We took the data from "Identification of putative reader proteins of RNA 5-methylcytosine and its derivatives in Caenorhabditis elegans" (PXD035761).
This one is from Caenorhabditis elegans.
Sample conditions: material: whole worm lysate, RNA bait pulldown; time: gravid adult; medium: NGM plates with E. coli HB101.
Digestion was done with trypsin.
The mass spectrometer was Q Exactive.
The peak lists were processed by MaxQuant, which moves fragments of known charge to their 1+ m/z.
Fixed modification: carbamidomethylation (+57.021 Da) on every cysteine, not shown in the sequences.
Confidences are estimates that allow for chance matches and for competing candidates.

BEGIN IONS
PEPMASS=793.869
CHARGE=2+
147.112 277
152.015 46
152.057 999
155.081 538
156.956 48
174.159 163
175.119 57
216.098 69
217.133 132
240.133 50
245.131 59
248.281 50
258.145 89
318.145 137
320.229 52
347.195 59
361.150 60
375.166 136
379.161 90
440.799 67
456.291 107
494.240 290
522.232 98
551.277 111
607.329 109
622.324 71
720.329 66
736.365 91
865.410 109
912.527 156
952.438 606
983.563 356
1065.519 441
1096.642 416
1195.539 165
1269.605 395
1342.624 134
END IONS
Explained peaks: 147.112 = y1, 347.195 = y3, 551.277 = y5, 622.324 = y6, 736.365 = y7, 865.410 = y8, 952.438 = y9, 1065.519 = y10, 1269.605 = y12, 155.081 = b2, 318.145 = b3, 375.166 = b4, 522.232 = b5, 258.145 = y2-H2O, 494.240 = a5
Best candidate: PGYGFLSENAGFAEK
Estimated confidence: 90%
Theoretical neutral mass: 1585.7413 Da
Intensity explained: 50%
Bond coverage: 11 of 14
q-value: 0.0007
Protein match: Methylcrotonoyl-CoA carboxylase subunit alpha, mitochondrial (mccc-1, O45430)
Neutral mass: 1585.723 Da
Order taken from the database: P1-G2, G11-F12, A13-E14